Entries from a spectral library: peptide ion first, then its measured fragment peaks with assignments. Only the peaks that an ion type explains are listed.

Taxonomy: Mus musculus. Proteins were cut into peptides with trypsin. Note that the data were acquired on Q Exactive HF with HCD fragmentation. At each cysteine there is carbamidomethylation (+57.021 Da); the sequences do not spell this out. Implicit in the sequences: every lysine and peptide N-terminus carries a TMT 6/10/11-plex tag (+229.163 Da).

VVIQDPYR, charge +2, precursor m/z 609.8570
  101.07/5.9 "imm Q"
  112.09/3.8 "imm R-NH3"
  136.08/19.3 "imm Y"
  158.09/8.7 "y1-NH3"
  175.12/52.1 "y1"
  230.17/84.9 "cleaved tag"
  233.13/12.6 "int. PY-CO"
  244.09/3.9 "int. QD"
  261.12/5.7 "int. PY"
  301.24/16.5 "a1"
  321.16/11.4 "y2-NH3"
  329.24/34.8 "b1"
  400.31/4.6 "a2"
  417.22/4.6 "y3-H2O"
  418.21/18.3 "y3-NH3"
  428.31/33.9 "b2"
  435.23/100.0 "y3"
  541.39/17.0 "b3"
  669.45/8.3 "b4"
  784.48/35.4 "b5"
  890.47/6.1 "y7"
Certainty: 0.98

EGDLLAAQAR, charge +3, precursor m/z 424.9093
  101.07/5.2 "imm Q"
  102.06/1.1 "imm E"
  112.09/1.9 "imm R-NH3"
  115.09/5.6 "int. AA-CO"
  143.08/3.8 "int. AA"
  157.13/1.7 "int. LA-CO"
  158.09/6.7 "y1-NH3"
  175.12/15.8 "y1"
  185.13/1.4 "int. LA"
  200.10/5.3 "int. AQ"
  229.13/5.4 "y2-NH3"
  230.17/8.1 "cleaved tag"
  246.16/4.1 "y2"
  271.14/4.9 "int. AAQ"
  331.22/1.6 "a1"
  342.18/1.5 "int. AAQA"
  357.19/4.0 "y3-NH3"
  359.21/3.4 "b1"
  374.21/7.4 "y3"
  416.23/3.4 "b2"
  428.23/2.0 "y4-NH3"
  445.25/19.2 "y4"
  499.26/2.0 "y5-NH3"
  516.29/37.9 "y5"
  531.26/100.0 "b3"
  616.35/6.4 "a4"
  629.37/3.7 "y6"
  644.35/26.5 "b4"
  729.43/1.5 "a5"
  757.43/4.1 "b5"
Certainty: 0.99

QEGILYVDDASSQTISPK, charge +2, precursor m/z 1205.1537
  101.07/2.2 "imm Q"
  136.08/5.7 "imm Y"
  216.10/1.8 "int. SQ"
  230.17/58.6 "cleaved tag"
  277.15/1.8 "int. LY"
  299.14/2.0 "int. SQT-H2O"
  300.15/1.9 "int. EGI"
  302.10/1.8 "int. DDA"
  317.15/2.1 "int. SQT"
  330.13/2.8 "int. VDD"
  330.23/13.3 "a1"
  358.23/29.3 "b1"
  376.28/31.3 "y1"
  459.28/8.9 "a2"
  473.33/100.0 "y2"
  487.27/28.5 "b2"
  493.19/2.4 "int. YVDD"
  542.35/4.8 "y3-H2O"
  544.29/43.6 "b3"
  560.36/49.0 "y3"
  629.38/29.3 "a4"
  657.38/53.2 "b4"
  673.44/9.6 "y4"
  742.47/5.4 "a5"
  770.46/52.0 "b5"
  774.49/9.2 "y5"
  902.55/3.3 "y6"
  905.53/7.0 "a6"
  933.52/30.5 "b6"
  989.58/3.5 "y7"
  1004.60/1.7 "a7"
  1032.59/12.2 "b7"
  1076.62/3.4 "y8"
  1147.62/9.2 "b8"
  1196.65/2.1 "precursor-NH3²⁺"
  1262.64/13.2 "b9"
  1333.68/5.1 "b10"
  1377.71/2.9 "y11"
  1420.72/2.1 "b11"
  1421.72/3.2 "b11 13C"
  1476.77/2.1 "y12"
  1477.78/2.6 "y12 13C"
  1507.75/2.0 "b12"
  1635.80/1.6 "b13"
  1636.81/2.4 "b13 13C"
Certainty: 0.99

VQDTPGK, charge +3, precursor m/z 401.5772
  101.07/2.7 "imm Q"
  155.08/2.3 "int. PG"
  230.17/48.6 "cleaved tag"
  265.68/17.1 "y3²⁺"
  301.24/20.5 "a1"
  329.24/49.2 "b1"
  376.28/24.9 "y1"
  429.30/5.9 "a2"
  433.30/100.0 "y2"
  440.27/2.3 "b2-NH3"
  457.30/37.9 "b2"
  512.34/1.2 "y3-H2O"
  530.35/56.9 "y3"
  555.30/5.5 "b3-NH3"
  572.32/88.1 "b3"
  645.38/7.4 "a4"
  655.36/2.5 "b4-H2O"
  673.37/4.4 "b4"
Certainty: 0.99

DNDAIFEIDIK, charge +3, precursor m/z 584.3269
  102.06/9.9 "imm E"
  120.08/100.0 "imm F"
  201.12/5.6 "int. ID-CO"
  215.14/5.5 "int. EI-CO"
  225.12/2.6 "int. EI-H2O"
  229.12/3.1 "int. ID"
  230.17/22.7 "cleaved tag"
  243.13/2.4 "int. EI"
  249.12/12.3 "int. FE-CO"
  277.12/16.6 "int. FE"
  345.20/4.6 "b1"
  359.25/1.3 "y1-NH3"
  376.28/58.9 "y1"
  459.24/4.8 "b2"
  489.36/50.9 "y2"
  556.26/1.2 "b3-H2O"
  574.27/84.9 "b3"
  586.38/1.5 "y3-H2O"
  604.39/43.7 "y3"
  617.31/6.6 "a4"
  645.30/95.0 "b4"
  717.47/15.1 "y4"
  730.39/17.9 "a5"
  758.39/62.0 "b5"
  828.50/3.3 "y5-H2O"
  846.51/5.1 "y5"
  877.46/4.0 "a6"
  905.46/12.6 "b6"
  993.58/2.2 "y6"
  1006.50/2.5 "a7"
  1034.50/9.1 "b7"
  1262.61/1.0 "b9"
Certainty: 0.99